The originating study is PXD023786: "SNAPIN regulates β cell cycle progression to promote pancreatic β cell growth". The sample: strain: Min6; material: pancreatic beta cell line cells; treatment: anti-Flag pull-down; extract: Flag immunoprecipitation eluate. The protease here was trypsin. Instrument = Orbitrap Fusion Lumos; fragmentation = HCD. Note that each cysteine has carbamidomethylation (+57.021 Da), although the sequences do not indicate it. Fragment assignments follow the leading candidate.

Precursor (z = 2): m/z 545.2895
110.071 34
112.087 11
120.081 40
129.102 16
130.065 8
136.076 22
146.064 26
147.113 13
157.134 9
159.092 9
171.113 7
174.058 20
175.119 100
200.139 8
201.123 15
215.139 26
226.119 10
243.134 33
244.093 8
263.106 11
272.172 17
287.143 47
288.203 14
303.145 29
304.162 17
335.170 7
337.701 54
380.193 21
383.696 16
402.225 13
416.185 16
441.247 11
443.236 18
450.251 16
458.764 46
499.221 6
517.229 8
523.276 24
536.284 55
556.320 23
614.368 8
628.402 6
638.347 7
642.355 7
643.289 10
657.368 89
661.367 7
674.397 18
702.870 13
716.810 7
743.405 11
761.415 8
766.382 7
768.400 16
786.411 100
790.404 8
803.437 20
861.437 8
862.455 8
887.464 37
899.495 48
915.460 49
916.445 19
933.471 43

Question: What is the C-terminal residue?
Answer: Residue: arginine (R).

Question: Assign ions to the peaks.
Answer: b6 at 786.411; y1 at 175.119; y5-NH3 at 657.368; parent-H2O^2+ at 536.284; y5^2+ at 337.701; b7 at 915.460; y7-NH3 at 899.495; b2 at 287.143; y7^2+ at 458.764; a7 at 887.464; internal-LE at 243.134; internal-TL at 215.139; a1 at 146.064; y4-NH3 at 556.320; y6 at 803.437; b1 at 174.058; y5 at 674.397; y3-NH3 at 443.236; y2 at 304.162; b6-H2O at 768.400; b3 at 416.185; y7-NH3^2+ at 450.251; y6^2+ at 402.225; R-NH3 immonium at 112.087; b4 at 517.229; b4-H2O at 499.221

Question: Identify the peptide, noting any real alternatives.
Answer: [Acetyl]-MLETLRER
How sure: 99%
Could also be: none

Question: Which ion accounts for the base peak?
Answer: Ion: b6. m/z: 786.411. Corresponds to the first 6 residues (MLETLR), charge 1+.

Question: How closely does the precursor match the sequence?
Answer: Expected m/z 545.2897; deviation -0.4 ppm.

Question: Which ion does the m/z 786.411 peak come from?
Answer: Ion: b6. m/z: 786.411. Corresponds to the first 6 residues (MLETLR), charge 1+.